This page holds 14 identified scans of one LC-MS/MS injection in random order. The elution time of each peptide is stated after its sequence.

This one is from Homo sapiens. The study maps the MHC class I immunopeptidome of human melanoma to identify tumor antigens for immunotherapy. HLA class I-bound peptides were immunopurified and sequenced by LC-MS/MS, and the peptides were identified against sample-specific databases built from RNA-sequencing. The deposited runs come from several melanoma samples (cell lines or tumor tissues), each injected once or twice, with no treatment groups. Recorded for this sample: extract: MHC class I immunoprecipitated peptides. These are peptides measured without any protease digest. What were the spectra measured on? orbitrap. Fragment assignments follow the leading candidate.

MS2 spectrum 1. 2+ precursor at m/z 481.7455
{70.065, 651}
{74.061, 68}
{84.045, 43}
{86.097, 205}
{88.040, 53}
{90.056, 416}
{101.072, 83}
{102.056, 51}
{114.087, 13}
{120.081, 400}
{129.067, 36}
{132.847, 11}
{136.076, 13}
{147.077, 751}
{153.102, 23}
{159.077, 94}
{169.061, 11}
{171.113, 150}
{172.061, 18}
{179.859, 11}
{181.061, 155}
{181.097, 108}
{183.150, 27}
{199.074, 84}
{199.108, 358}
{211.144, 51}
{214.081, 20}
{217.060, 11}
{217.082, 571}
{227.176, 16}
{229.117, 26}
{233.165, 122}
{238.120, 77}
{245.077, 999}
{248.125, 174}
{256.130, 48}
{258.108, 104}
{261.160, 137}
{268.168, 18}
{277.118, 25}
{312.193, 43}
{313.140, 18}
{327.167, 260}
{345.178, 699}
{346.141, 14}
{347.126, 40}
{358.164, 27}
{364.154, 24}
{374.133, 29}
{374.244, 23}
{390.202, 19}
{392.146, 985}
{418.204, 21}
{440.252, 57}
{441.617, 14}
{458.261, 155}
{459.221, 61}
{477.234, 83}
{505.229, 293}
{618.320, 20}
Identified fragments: 70.07 -> immonium P, 74.06 -> immonium T, 84.05 -> immonium E-H2O, 86.10 -> immonium L/I, 88.04 -> a1, 90.06 -> y1, 102.06 -> immonium E, 120.08 -> immonium F, 129.07 -> y2-H2O, 147.08 -> y2, 159.08 -> internal TG, 171.11 -> internal PT-CO, 181.10 -> internal PT-H2O, 183.15 -> internal LP-CO, 199.11 -> internal PT, 211.14 -> internal LP, 217.08 -> a2, 227.18 -> internal IL, 233.17 -> internal FI-CO, 238.12 -> internal PTG-H2O, 245.08 -> b2, 248.13 -> y3, 256.13 -> internal PTG, 261.16 -> internal FI, 277.12 -> internal EF, 312.19 -> internal LPT, 327.17 -> y4-H2O, 345.18 -> y4, 364.15 -> a3, 374.13 -> b3-H2O, 374.24 -> internal FIL, 390.20 -> internal EFI, 392.15 -> b3, 440.25 -> y5-H2O, 458.26 -> y5, 477.23 -> a4, 505.23 -> b4, 618.32 -> b5
Call: DEFILPTGA
Posterior probability: 0.99
RT (min): 82.6

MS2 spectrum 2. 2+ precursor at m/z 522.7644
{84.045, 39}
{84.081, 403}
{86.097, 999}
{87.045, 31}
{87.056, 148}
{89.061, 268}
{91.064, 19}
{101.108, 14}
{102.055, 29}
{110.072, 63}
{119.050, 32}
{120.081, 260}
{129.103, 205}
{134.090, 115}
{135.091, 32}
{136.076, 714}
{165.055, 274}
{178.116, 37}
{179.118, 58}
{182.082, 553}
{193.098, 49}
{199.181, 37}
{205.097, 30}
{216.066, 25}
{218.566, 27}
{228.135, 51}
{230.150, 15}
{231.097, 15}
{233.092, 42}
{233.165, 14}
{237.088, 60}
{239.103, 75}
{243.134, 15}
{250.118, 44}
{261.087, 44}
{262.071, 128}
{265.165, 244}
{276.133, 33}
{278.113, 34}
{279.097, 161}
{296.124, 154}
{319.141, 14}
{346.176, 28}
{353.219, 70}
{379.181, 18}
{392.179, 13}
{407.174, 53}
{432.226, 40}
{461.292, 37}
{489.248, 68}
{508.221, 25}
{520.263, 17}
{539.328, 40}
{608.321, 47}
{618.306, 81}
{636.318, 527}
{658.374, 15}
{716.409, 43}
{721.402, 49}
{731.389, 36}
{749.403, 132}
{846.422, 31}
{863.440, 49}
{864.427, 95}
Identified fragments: 84.08 -> immonium K-NH3, 86.10 -> immonium L/I, 87.06 -> immonium N, 101.11 -> a1, 120.08 -> immonium F, 136.08 -> immonium Y, 182.08 -> y1, 205.10 -> internal GF, 228.14 -> internal IN, 230.15 -> b2, 276.13 -> internal AGF, 278.11 -> y2-H2O, 279.10 -> y2-NH3, 296.12 -> y2, 392.18 -> y3-NH3, 407.17 -> internal MAGF, 432.23 -> b4, 489.25 -> b5, 608.32 -> a6, 618.31 -> b6-H2O, 636.32 -> b6, 721.40 -> a7, 731.39 -> b7-H2O, 749.40 -> b7, 846.42 -> b8-NH3, 863.44 -> b8
Call: KTMAGFINY
Posterior probability: 0.99
RT (min): 65.0

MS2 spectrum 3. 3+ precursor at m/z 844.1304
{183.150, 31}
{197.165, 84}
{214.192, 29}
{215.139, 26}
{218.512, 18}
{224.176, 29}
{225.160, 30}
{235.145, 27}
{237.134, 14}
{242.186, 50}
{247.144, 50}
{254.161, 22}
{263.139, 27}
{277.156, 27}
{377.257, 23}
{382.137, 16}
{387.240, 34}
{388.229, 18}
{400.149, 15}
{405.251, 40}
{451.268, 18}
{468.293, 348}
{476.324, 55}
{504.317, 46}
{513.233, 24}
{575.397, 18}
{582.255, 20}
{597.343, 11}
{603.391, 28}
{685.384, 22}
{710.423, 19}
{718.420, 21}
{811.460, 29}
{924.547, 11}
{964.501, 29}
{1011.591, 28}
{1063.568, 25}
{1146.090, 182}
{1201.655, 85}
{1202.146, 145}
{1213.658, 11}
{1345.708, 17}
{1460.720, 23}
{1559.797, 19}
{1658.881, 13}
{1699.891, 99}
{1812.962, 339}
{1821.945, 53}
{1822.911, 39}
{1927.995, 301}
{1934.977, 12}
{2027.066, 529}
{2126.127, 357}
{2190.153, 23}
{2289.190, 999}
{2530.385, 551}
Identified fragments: 214.19 -> a2, 215.14 -> y2, 224.18 -> b2-H2O, 225.16 -> b2-NH3, 235.15 -> internal YV-CO, 242.19 -> b2, 254.16 -> internal PR, 263.14 -> internal YV, 277.16 -> internal IY, 377.26 -> a3, 387.24 -> b3-H2O, 388.23 -> b3-NH3, 405.25 -> b3, 451.27 -> y4-NH3, 468.29 -> y4, 476.32 -> a4, 504.32 -> b4, 597.34 -> y5, 603.39 -> b5, 685.38 -> y12(2+), 710.42 -> y6, 718.42 -> b6, 811.46 -> y7, 924.55 -> y8, 964.50 -> y17(2+), 1011.59 -> y9, 1063.57 -> y19(2+), 1201.66 -> y21(2+), 1213.66 -> y11, 1699.89 -> y15, 1812.96 -> y16, 1928.00 -> y17, 2027.07 -> y18, 2126.13 -> y19, 2289.19 -> y20, 2530.39 -> precursor
Call: KIYVVDLSNERAMSLTIEPRPV
Posterior probability: 0.99
RT (min): 80.6

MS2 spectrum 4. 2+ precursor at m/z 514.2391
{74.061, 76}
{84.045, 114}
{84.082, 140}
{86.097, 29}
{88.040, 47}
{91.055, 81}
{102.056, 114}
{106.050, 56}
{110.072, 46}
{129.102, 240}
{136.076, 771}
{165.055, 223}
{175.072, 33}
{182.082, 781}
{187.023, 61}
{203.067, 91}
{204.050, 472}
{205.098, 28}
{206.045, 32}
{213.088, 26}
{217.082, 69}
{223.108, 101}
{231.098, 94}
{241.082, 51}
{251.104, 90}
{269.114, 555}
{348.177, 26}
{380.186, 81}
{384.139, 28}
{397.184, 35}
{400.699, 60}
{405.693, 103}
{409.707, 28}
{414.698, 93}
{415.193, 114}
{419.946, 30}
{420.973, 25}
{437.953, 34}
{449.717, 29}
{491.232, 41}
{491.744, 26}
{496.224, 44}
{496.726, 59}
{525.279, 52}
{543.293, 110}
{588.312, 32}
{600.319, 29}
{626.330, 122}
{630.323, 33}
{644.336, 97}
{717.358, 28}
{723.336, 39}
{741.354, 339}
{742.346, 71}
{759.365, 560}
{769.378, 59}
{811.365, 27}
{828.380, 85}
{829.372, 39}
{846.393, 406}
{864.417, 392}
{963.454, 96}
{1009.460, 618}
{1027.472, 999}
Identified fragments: 74.06 -> immonium T, 84.05 -> immonium E-H2O, 84.08 -> immonium K-NH3, 88.04 -> immonium D, 102.06 -> a1, 136.08 -> immonium Y, 175.07 -> internal DS-CO, 182.08 -> y1, 203.07 -> internal DS, 217.08 -> internal TD, 231.10 -> a2, 241.08 -> b2-H2O, 251.10 -> y2-H2O, 269.11 -> y2, 380.19 -> b6(2+), 384.14 -> y3, 397.18 -> b3-H2O, 414.70 -> b7-H2O(2+), 415.19 -> b3, 449.72 -> y7(2+), 525.28 -> b4-H2O, 543.29 -> b4, 626.33 -> b5-H2O, 644.34 -> b5, 741.35 -> b6-H2O, 742.35 -> b6-NH3, 759.37 -> b6, 769.38 -> y6, 828.38 -> b7-H2O, 829.37 -> b7-NH3, 846.39 -> b7, 1027.47 -> precursor
Call: EERKTDSY
Posterior probability: 0.99
RT (min): 15.7

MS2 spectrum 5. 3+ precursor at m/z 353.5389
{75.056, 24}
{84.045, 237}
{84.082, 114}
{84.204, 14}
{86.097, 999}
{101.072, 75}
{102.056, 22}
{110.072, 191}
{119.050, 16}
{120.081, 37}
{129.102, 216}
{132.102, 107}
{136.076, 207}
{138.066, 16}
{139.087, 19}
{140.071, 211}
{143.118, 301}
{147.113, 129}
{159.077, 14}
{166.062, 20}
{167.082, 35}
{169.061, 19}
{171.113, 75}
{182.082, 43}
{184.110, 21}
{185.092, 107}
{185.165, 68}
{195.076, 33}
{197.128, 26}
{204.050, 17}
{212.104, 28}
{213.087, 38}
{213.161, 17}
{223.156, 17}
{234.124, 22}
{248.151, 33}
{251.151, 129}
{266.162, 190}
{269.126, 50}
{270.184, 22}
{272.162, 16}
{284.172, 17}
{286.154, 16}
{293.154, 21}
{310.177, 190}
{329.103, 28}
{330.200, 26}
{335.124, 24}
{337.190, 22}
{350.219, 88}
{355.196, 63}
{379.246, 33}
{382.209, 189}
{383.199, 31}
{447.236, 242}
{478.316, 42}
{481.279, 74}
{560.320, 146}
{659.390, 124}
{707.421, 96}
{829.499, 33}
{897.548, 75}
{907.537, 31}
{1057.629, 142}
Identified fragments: 84.05 -> immonium Q-NH3, 84.08 -> immonium K-NH3, 86.10 -> immonium L/I, 101.07 -> a1, 110.07 -> immonium H, 136.08 -> immonium Y, 143.12 -> internal GI-CO, 159.08 -> internal TG, 171.11 -> internal GI, 182.08 -> y1, 185.17 -> internal IV-CO, 212.10 -> b2-H2O, 213.09 -> b2-NH3, 213.16 -> internal IV, 223.16 -> internal LH-CO, 251.15 -> internal LH, 266.16 -> internal HK, 269.13 -> b3-H2O, 270.18 -> internal GIV, 272.16 -> internal TGI, 293.15 -> y2-NH3, 310.18 -> y2, 330.20 -> y5(2+), 350.22 -> internal VLH, 379.25 -> internal LHK, 382.21 -> b4-H2O, 447.24 -> y3, 478.32 -> internal VLHK, 481.28 -> b5-H2O, 560.32 -> y4, 659.39 -> y5, 829.50 -> y7
Call: QTGIVLHKY
Posterior probability: 0.99
RT (min): 40.4

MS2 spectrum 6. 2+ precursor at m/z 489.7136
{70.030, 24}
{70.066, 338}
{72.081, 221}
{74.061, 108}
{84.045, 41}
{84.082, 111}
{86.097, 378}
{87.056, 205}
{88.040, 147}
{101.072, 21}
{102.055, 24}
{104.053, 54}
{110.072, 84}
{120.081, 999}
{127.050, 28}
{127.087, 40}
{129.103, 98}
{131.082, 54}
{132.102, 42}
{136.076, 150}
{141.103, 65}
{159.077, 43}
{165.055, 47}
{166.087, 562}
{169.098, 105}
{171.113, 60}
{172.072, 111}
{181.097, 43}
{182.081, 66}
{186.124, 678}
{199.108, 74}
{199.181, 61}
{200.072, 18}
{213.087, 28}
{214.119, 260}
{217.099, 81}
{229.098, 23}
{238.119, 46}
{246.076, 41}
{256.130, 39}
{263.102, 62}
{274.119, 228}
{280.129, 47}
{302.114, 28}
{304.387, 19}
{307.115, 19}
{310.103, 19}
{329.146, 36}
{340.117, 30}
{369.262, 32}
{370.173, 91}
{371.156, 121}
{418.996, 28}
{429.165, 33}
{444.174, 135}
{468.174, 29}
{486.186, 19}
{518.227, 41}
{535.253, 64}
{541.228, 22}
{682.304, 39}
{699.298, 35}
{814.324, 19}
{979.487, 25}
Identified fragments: 70.07 -> immonium P, 72.08 -> immonium V, 74.06 -> immonium T, 87.06 -> a1, 88.04 -> immonium D, 120.08 -> immonium F, 131.08 -> internal TG-CO, 159.08 -> internal TG, 166.09 -> y1, 171.11 -> internal PT-CO, 172.07 -> internal GN, 181.10 -> internal PT-H2O, 186.12 -> a2, 199.11 -> internal PT, 213.09 -> internal DP, 214.12 -> b2, 238.12 -> internal PTG-H2O, 256.13 -> internal PTG, 263.10 -> y2-NH3, 280.13 -> y2, 329.15 -> b3, 370.17 -> internal PTGN, 371.16 -> internal DPTG, 429.17 -> internal DDPT, 444.17 -> b4, 518.23 -> y5-NH3, 535.25 -> y5, 541.23 -> b5, 699.30 -> b7
Call: NVDDPTGNF
Posterior probability: 0.99
RT (min): 51.7

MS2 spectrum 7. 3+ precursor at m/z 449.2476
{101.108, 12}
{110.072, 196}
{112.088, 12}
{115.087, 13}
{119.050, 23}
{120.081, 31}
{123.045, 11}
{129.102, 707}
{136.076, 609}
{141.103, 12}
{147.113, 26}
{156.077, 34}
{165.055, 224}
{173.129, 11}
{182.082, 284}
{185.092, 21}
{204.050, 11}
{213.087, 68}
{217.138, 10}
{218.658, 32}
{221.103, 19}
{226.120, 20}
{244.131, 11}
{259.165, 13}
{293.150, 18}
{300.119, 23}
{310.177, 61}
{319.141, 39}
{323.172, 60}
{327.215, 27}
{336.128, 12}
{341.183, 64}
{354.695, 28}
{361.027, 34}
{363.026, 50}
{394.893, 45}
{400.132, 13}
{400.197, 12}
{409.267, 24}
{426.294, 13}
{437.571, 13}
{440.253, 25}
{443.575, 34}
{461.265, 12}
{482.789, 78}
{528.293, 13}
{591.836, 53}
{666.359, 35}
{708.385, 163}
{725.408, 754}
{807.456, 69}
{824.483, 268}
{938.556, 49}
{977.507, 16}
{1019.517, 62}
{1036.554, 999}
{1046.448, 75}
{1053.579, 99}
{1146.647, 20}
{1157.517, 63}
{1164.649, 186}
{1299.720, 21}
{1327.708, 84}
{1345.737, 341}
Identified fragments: 101.11 -> immonium K, 112.09 -> immonium R-NH3, 136.08 -> immonium Y, 182.08 -> y1, 185.09 -> internal PS, 213.09 -> internal PD, 244.13 -> internal DK, 293.15 -> y2-NH3, 300.12 -> internal PSD, 310.18 -> y2, 341.18 -> internal PDK, 354.70 -> b6-NH3(2+), 409.27 -> b3-NH3, 426.29 -> b3, 440.25 -> internal VPDK, 443.58 -> precursor-NH3(3+), 461.27 -> b8(2+), 708.39 -> b6-NH3, 725.41 -> b6, 807.46 -> b7-NH3, 824.48 -> b7, 1036.55 -> b9, 1146.65 -> b10-H2O, 1164.65 -> b10
Call: RLRPSDVPDKY
Posterior probability: 0.99
RT (min): 37.3

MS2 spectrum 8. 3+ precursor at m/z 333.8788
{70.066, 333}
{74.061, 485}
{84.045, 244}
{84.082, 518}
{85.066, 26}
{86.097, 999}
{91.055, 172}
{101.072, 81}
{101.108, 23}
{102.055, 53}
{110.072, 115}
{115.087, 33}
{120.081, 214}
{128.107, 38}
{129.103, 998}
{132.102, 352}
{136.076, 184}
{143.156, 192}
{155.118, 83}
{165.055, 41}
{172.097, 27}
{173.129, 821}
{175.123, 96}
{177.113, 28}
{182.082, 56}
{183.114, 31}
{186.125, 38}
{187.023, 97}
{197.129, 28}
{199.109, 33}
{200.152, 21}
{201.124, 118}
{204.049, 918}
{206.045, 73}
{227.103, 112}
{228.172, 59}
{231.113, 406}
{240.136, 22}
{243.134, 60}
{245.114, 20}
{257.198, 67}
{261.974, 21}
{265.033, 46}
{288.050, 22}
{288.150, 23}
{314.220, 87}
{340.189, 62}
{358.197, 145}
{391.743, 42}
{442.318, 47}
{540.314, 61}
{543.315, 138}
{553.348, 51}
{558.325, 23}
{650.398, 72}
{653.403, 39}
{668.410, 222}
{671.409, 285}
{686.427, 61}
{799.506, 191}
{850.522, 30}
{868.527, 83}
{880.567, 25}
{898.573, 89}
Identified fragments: 70.07 -> immonium P, 74.06 -> a1, 84.05 -> immonium E-H2O, 84.08 -> immonium K-NH3, 86.10 -> immonium L/I, 101.11 -> immonium K, 102.06 -> immonium E, 132.10 -> y1, 173.13 -> a2, 183.11 -> b2-H2O, 186.13 -> internal KG, 199.11 -> internal PE-CO, 201.12 -> b2, 227.10 -> internal PE, 228.17 -> internal VK, 243.13 -> y2-H2O, 257.20 -> internal KK, 314.22 -> internal KKG, 340.19 -> y3-H2O, 358.20 -> y3, 391.74 -> y7-NH3(2+), 442.32 -> internal KKGK, 543.32 -> y5, 653.40 -> y6-H2O, 671.41 -> y6, 799.51 -> y7, 850.52 -> b8-H2O, 868.53 -> b8, 880.57 -> y8-H2O, 898.57 -> y8
Call: TVKKGKPEL
Posterior probability: 0.99
RT (min): 23.6

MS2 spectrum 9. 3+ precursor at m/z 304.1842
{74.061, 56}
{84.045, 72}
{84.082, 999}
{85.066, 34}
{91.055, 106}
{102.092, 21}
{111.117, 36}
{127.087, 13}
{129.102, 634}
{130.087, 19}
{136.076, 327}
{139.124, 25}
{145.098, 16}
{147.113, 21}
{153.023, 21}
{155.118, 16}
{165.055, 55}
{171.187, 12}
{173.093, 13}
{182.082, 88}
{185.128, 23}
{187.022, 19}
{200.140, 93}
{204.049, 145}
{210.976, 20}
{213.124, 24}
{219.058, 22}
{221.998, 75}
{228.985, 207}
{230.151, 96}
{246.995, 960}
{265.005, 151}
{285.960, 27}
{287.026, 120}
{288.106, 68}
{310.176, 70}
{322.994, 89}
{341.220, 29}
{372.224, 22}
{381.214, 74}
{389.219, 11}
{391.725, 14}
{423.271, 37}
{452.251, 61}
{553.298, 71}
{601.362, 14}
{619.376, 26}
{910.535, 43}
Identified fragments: 74.06 -> immonium T, 84.08 -> immonium K-NH3, 136.08 -> immonium Y, 182.08 -> y1, 213.12 -> b2-NH3, 230.15 -> b2, 310.18 -> y2, 341.22 -> b3-NH3, 381.21 -> y3, 391.73 -> y7(2+), 452.25 -> y4, 553.30 -> y5, 601.36 -> b6, 910.54 -> precursor
Call: KTKTAAKY
Posterior probability: 0.99
RT (min): 13.4

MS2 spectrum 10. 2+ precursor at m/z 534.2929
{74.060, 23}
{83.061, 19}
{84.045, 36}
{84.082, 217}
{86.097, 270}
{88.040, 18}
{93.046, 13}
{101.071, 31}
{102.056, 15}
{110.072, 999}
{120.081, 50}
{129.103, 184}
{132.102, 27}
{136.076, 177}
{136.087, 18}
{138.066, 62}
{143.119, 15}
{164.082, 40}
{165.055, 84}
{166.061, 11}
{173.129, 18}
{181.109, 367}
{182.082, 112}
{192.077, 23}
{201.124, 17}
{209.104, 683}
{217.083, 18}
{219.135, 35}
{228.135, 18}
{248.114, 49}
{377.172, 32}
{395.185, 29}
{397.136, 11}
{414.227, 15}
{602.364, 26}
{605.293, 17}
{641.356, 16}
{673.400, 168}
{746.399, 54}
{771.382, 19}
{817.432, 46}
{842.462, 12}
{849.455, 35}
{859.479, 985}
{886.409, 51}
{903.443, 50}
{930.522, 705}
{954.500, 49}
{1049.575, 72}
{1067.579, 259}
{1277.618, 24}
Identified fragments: 84.05 -> immonium Q-NH3, 86.10 -> immonium L/I, 101.07 -> immonium Q, 110.07 -> immonium H, 132.10 -> y1, 181.11 -> a2, 201.12 -> y2-H2O, 209.10 -> b2, 219.14 -> y2, 228.14 -> internal VQ, 377.17 -> b3-H2O, 395.19 -> b3, 414.23 -> internal WAR, 602.36 -> y5, 605.29 -> b5-NH3, 673.40 -> y6, 842.46 -> y7-NH3, 849.46 -> b7, 859.48 -> y7, 930.52 -> y8, 1067.58 -> precursor
Call: HAWARVQSL
Posterior probability: 0.99
RT (min): 46.1

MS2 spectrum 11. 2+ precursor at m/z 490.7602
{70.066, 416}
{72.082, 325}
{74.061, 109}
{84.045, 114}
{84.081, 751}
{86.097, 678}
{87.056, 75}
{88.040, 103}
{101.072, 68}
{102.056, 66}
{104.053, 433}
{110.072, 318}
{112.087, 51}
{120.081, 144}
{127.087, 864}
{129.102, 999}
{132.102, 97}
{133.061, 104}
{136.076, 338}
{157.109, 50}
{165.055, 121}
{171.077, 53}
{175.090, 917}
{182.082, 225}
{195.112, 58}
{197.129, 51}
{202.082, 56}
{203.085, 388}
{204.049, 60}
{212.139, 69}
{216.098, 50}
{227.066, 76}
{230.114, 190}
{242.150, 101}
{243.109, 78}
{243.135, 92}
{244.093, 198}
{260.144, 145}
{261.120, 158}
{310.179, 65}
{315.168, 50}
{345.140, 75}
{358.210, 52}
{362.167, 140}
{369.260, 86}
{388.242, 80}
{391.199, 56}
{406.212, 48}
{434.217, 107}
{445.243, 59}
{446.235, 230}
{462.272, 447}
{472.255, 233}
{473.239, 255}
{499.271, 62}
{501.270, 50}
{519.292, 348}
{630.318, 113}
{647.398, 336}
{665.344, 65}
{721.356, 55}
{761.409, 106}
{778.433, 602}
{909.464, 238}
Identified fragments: 84.05 -> immonium Q-NH3, 84.08 -> immonium K-NH3, 86.10 -> immonium L/I, 101.07 -> immonium Q, 104.05 -> immonium M, 132.10 -> y1, 175.09 -> a2, 203.09 -> b2, 242.15 -> y2-H2O, 243.14 -> y2-NH3, 391.20 -> y3, 519.29 -> y4, 647.40 -> y5, 721.36 -> b6, 761.41 -> y6-NH3, 778.43 -> y6, 909.46 -> y7
Call: AMMKKMQL
Posterior probability: 0.99
RT (min): 42.2

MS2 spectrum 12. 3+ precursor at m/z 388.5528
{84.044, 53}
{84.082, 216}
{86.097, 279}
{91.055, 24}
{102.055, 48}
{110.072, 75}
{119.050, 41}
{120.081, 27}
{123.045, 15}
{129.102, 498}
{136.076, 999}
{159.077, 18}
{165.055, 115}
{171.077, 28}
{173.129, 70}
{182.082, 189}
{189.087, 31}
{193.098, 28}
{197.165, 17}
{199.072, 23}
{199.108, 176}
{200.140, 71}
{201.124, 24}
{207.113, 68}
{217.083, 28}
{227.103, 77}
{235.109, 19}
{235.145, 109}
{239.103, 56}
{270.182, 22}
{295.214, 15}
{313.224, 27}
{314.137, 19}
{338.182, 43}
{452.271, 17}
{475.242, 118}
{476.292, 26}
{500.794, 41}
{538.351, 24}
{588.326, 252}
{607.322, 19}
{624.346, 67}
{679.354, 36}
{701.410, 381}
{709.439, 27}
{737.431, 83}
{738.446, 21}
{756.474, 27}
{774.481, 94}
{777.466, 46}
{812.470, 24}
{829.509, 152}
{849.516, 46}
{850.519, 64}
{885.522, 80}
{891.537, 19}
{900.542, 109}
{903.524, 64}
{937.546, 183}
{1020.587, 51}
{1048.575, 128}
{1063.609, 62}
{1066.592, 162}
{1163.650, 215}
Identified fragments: 84.04 -> immonium E-H2O, 84.08 -> immonium K-NH3, 86.10 -> immonium L/I, 102.06 -> immonium E, 136.08 -> immonium Y, 159.08 -> internal TG, 173.13 -> internal SL-CO, 182.08 -> y1, 189.09 -> internal ES-CO, 199.07 -> internal ES-H2O, 199.11 -> a2, 201.12 -> internal SL, 217.08 -> internal ES, 227.10 -> b2, 239.10 -> y2, 314.14 -> b3, 607.32 -> y5-NH3, 624.35 -> y5, 737.43 -> y6, 850.52 -> y7, 937.55 -> y8, 1048.58 -> y9-H2O, 1066.59 -> y9, 1163.65 -> precursor
Call: PESLIRKTGY
Posterior probability: 0.99
Probably mixed in: VYAKLLHRY (3+), giving 338.18 -> y2, 475.24 -> y3, 588.33 -> y4, 701.41 -> y5, 829.51 -> y6, 900.54 -> y7, 1063.61 -> y8
RT (min): 39.5

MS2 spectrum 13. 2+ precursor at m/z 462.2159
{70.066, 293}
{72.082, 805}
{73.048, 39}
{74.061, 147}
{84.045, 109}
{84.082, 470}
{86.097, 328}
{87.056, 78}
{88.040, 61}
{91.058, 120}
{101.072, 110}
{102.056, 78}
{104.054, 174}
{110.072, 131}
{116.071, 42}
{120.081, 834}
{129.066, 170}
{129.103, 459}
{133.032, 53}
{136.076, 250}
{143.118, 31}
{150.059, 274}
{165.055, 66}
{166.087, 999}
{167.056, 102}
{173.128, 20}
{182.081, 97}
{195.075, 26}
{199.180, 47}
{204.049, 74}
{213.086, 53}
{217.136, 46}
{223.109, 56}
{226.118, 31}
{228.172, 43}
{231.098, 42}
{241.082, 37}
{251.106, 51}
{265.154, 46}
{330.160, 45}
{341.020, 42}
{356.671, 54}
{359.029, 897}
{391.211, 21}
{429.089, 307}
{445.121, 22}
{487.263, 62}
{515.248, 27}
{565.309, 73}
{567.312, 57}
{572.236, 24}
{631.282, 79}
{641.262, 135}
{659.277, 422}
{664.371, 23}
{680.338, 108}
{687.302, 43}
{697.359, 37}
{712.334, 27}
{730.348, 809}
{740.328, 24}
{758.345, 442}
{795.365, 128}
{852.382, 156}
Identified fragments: 72.08 -> immonium V, 88.04 -> immonium D, 101.07 -> a2, 120.08 -> immonium F, 129.07 -> b2, 166.09 -> y1, 265.15 -> y2, 565.31 -> y5, 572.24 -> b6, 631.28 -> a7, 641.26 -> b7-H2O, 659.28 -> b7, 680.34 -> y6, 730.35 -> a8, 740.33 -> b8-H2O, 758.35 -> b8, 795.37 -> y7, 852.38 -> y8
Call: AGDDRGSVF
Posterior probability: 0.99
RT (min): 39.4

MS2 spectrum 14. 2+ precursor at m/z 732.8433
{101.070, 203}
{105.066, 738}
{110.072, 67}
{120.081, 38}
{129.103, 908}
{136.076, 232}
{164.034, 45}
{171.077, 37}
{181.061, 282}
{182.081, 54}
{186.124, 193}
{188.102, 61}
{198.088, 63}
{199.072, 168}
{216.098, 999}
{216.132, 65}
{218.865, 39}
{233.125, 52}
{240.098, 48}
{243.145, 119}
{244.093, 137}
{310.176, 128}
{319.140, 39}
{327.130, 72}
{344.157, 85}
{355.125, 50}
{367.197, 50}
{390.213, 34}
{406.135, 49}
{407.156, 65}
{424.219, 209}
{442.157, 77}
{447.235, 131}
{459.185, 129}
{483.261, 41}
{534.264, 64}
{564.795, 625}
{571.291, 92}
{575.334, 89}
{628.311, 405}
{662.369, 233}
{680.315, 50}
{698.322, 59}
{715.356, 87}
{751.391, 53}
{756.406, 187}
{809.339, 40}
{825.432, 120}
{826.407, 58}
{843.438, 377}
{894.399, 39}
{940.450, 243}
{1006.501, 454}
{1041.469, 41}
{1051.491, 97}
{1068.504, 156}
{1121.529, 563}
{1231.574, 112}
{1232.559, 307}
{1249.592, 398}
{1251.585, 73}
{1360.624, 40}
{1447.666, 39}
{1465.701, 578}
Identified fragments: 101.07 -> immonium Q, 120.08 -> immonium F, 136.08 -> immonium Y, 182.08 -> y1, 186.12 -> internal KG, 188.10 -> a2, 198.09 -> b2-H2O, 199.07 -> b2-NH3, 216.10 -> b2, 243.15 -> internal GGK, 244.09 -> internal QD, 310.18 -> y2, 319.14 -> internal GFGG, 327.13 -> b3-NH3, 344.16 -> b3, 367.20 -> y3, 390.21 -> internal KGFG, 407.16 -> internal QDY, 424.22 -> y4, 442.16 -> b4-NH3, 459.19 -> b4, 571.29 -> y5, 628.31 -> y6, 756.41 -> y7, 825.43 -> y8-H2O, 826.41 -> y8-NH3, 843.44 -> y8, 894.40 -> b8, 1006.50 -> y9, 1041.47 -> b9, 1121.53 -> y10, 1231.57 -> y11-H2O, 1232.56 -> y11-NH3, 1249.59 -> y11, 1360.62 -> y12-NH3
Call: SQQDYSKGFGGKY
Posterior probability: 0.99
RT (min): 40.6